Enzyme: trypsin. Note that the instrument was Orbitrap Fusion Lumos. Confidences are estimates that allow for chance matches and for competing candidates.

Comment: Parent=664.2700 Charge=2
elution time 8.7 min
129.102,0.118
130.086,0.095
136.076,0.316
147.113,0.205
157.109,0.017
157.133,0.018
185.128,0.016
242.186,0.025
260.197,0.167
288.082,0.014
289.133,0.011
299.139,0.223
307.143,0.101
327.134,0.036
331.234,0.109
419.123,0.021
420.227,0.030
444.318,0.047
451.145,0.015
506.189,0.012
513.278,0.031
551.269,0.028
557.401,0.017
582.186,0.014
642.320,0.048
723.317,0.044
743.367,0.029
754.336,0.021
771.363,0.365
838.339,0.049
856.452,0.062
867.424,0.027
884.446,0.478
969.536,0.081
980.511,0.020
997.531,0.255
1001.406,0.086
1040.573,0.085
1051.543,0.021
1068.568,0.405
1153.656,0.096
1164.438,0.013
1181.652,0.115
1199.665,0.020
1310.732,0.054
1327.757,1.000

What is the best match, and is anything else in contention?
YYYDGDMIC[+57.0215]K - 0.99

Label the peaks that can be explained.
147.11: y1; 307.14: y2; 420.23: y3; 551.27: y4; 723.32: y6; 838.34: y7; 1001.41: y8; 327.13: b2; 129.10: y1-H2O; 130.09: y1-NH3; 289.13: y2-H2O; 299.14: a2; 288.08: internal-DGD; 419.12: internal-DGDM; 451.15: internal-YDGD; 136.08: imm. Y
Another precursor seems to contribute: RQVEEEILALK, 2+, precursor 664.38. Ions: 260.20: y2; 331.23: y3; 444.32: y4; 513.28: b4; 557.40: y5; 642.32: b5; 771.36: b6; 884.45: b7; 997.53: b8; 1068.57: b9; 1181.65: b10